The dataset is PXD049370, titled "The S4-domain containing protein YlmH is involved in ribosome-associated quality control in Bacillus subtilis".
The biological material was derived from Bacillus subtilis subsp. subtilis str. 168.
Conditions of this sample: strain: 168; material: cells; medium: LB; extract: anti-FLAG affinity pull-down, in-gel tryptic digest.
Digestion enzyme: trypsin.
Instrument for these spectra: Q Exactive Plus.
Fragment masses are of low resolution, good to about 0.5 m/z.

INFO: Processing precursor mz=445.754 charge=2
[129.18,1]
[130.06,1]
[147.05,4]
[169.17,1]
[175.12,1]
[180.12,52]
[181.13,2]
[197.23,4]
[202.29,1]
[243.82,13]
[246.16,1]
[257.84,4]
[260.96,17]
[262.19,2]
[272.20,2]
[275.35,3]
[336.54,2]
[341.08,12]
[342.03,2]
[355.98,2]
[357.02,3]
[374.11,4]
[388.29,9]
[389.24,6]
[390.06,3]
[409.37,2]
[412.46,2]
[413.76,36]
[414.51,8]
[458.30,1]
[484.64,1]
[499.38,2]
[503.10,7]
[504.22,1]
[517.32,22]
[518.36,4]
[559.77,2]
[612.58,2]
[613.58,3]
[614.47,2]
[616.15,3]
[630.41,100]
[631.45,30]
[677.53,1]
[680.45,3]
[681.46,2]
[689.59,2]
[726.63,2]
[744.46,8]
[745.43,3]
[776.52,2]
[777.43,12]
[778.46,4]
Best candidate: LM[+15.9949]IELQK, 0.99
Modifications: oxidation on M2; Elemental formula: C39H71N9O12S; Monoisotopic mass: 889.4943 Da; Matched intensity: 55%; Bond coverage: 6 of 6; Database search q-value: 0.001; Protein match: Carboxy-terminal processing protease CtpA (ctpA, O34666); Measured neutral mass: 889.493 Da; Order not shown by the fragments: none
Annotation:
147.05,y1
260.96,b2
275.35,y2
374.11,b3
388.29,y3
503.10,b4
504.22,b4 M+1
517.32,y4
518.36,y4 M+1
616.15,b5
630.41,y5
631.45,y5 M+1
744.46,b6
745.43,b6 M+1
777.43,y6
778.46,y6 M+1